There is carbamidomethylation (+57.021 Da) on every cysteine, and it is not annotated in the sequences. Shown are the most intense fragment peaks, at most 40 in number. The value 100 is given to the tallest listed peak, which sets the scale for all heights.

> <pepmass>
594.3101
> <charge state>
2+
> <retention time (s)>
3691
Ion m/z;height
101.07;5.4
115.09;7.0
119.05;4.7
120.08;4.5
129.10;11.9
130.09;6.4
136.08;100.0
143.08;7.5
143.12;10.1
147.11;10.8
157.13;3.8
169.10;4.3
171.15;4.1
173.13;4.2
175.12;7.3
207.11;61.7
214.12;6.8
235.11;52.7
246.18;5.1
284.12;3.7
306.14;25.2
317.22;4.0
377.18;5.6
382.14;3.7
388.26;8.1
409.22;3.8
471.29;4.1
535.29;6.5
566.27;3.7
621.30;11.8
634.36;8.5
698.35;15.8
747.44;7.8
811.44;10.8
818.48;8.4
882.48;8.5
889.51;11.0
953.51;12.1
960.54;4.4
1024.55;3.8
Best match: YAAALYM[+15.9949]AAVK
Conf.: 0.99
Modified residues: oxidation on M7; Chemical formula: C55H86N12O15S; Monoisotopic mass: 1186.6056 Da; Precursor error: +0.0 ppm; Explained intensity: 85%; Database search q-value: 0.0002; From protein: ATP synthase subunit O, mitochondrial (D9Q98_000578, A0A9D4TYM1); Residues: 45-55; Measured neutral mass: 1186.606 Da; Stretches of unproven order: none
Annotation: 115.09 = internal AA-CO, 129.10 = y1-H2O, 130.09 = y1-NH3, 136.08 = imm Y, 143.08 = internal AA, 147.11 = y1, 207.11 = a2, 214.12 = internal AAA, 235.11 = b2, 246.18 = y2, 306.14 = b3, 317.22 = y3, 377.18 = b4, 382.14 = internal YM[+15.9949]A, 388.26 = y4, 471.29 = y5-CH4SO, 535.29 = y5, 634.36 = y6-CH4SO, 698.35 = y6, 747.44 = y7-CH4SO, 811.44 = y7, 818.48 = y8-CH4SO, 882.48 = y8, 889.51 = y9-CH4SO, 953.51 = y9, 1024.55 = y10

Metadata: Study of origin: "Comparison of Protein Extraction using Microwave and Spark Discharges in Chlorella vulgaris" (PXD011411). Source organism: Chlorella vulgaris. The sample: material: whole cells; treatment: spark discharge; extract: pellet; time: directly processed. The protein sample was treated with trypsin for digestion. The measurements used Q Exactive as the mass spectrometer and HCD for fragmentation.